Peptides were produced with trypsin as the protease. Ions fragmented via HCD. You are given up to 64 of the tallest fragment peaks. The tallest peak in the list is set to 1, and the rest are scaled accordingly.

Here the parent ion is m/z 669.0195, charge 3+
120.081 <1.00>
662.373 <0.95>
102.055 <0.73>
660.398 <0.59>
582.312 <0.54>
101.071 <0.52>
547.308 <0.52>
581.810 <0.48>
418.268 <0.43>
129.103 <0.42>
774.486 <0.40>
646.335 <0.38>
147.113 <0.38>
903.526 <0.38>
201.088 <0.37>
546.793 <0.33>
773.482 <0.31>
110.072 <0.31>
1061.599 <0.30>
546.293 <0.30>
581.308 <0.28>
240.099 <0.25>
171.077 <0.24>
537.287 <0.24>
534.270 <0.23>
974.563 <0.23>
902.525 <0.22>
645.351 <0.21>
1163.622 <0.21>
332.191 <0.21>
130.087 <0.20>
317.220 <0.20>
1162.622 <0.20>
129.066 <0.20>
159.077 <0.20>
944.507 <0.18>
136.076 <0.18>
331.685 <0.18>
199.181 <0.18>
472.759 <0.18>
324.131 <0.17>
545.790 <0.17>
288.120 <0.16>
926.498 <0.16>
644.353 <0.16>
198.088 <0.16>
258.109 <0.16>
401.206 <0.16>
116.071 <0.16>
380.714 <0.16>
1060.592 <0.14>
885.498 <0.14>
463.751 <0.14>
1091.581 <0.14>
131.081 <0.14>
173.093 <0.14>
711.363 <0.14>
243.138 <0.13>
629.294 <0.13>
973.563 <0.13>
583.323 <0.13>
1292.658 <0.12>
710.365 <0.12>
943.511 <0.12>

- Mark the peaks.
  m/z 101.071: Q immonium
m/z 102.055: E immonium
m/z 120.081: F immonium
m/z 129.103: y1-H2O
m/z 130.087: y1-NH3
m/z 147.113: y1
m/z 288.120: SAE internal
m/z 317.220: y3
m/z 401.206: SAEI internal
m/z 418.268: y4
m/z 547.308: y5
m/z 629.294: b6
m/z 660.398: y6
m/z 773.482: y7
m/z 885.498: y8-NH3
m/z 902.525: y8
m/z 973.563: y9
m/z 1060.592: y10

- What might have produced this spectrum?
  PPSFAEQSTSAEILETGIK - 0.90

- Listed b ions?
  b6.